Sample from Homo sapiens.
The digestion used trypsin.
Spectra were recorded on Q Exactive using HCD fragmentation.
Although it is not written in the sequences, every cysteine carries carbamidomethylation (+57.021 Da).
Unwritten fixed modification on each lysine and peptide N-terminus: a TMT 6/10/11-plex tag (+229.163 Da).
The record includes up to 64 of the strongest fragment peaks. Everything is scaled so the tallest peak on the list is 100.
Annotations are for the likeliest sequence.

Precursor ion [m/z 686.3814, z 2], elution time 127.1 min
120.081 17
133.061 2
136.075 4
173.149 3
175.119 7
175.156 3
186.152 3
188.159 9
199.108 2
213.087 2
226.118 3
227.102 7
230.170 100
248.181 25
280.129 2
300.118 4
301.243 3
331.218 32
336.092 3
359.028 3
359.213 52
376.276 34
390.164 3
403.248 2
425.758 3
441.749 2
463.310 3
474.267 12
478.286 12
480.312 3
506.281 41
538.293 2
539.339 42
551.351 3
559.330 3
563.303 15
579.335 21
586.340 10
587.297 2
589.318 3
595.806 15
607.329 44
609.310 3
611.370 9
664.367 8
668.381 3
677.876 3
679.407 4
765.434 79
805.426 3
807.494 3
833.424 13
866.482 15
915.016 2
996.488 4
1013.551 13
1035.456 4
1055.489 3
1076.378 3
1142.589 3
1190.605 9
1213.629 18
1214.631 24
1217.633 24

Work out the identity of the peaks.
120.081 = imm F, 136.075 = imm Y, 199.108 = int TP, 227.102 = int PE, 230.170 = intact tag, 331.218 = a1, 359.213 = b1, 376.276 = y1, 390.164 = int PEY, 478.286 = a2, 506.281 = b2, 539.339 = y2, 579.335 = a3, 589.318 = b3-18, 607.329 = b3, 668.381 = y3, 765.434 = y4, 805.426 = a5, 833.424 = b5, 866.482 = y5, 996.488 = b6, 1013.551 = y6

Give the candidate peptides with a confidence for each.
1) EFTPEYK (0.99)

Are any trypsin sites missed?
No missed cleavages.

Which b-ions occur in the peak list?
b1, b2, b3, b5 and b6.

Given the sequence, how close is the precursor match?
Computed m/z 686.3817, giving -0.4 ppm error.